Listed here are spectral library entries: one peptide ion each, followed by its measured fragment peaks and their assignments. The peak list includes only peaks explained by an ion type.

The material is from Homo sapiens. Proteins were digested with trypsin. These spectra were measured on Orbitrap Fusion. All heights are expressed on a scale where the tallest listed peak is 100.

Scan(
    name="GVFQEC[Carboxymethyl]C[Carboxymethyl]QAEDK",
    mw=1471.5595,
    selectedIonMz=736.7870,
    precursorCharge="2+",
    mz=np.array([129.101,130.086,147.112,157.096,244.128,258.108,262.138,276.132,304.164,373.169,391.180,405.176,432.216,456.658,462.218,561.269,573.251,576.201,585.206,590.280,649.747,650.227,658.741,751.292,894.303,912.305,1023.334,1041.347,1151.403,1152.382,1169.408,1316.477]),
    intensity=np.array([24,2,4,8,2,4,17,51,10,7,11,8,3,4,19,3,3,25,6,8,2,17,17,16,2,59,18,100,5,38,26,21]),
    label=["a2","y1-NH3","y1","b2","y2-H2O","internal-QE","y2","internal-FQ","b3","y3-H2O","y3","internal-FQE","b4","y7^2","y4","b5","y5-NH3","y9-H2O^2","y9^2","y5","y10-H2O^2","y10-NH3^2","y10^2","y6","y7-H2O","y7","y8-H2O","y8","y9-H2O","y9-NH3","y9","y10"]
)
Posterior probability: 0.99

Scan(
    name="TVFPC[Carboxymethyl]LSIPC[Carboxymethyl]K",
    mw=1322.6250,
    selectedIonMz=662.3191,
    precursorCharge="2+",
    mz=np.array([120.080,129.102,173.128,201.123,217.132,245.127,259.074,308.124,348.192,372.156,405.179,459.190,488.727,562.263,588.252,605.290,701.338,718.377,719.348,879.393,976.443,1123.508]),
    intensity=np.array([42,9,100,83,7,11,14,7,10,9,65,9,92,57,7,13,11,13,9,25,100,43]),
    label=["imm F","y1-H2O","a2","b2","internal-FP-CO","internal-FP","internal-PC[Carboxymethyl]","y2","b3","internal-PC[Carboxymethyl]L","y3","internal-PC[Carboxymethyl]LS","y8^2","y9^2","b5-H2O","y5","b6-H2O","y6","b6","y7","y8","y9"]
)
Posterior probability: 0.99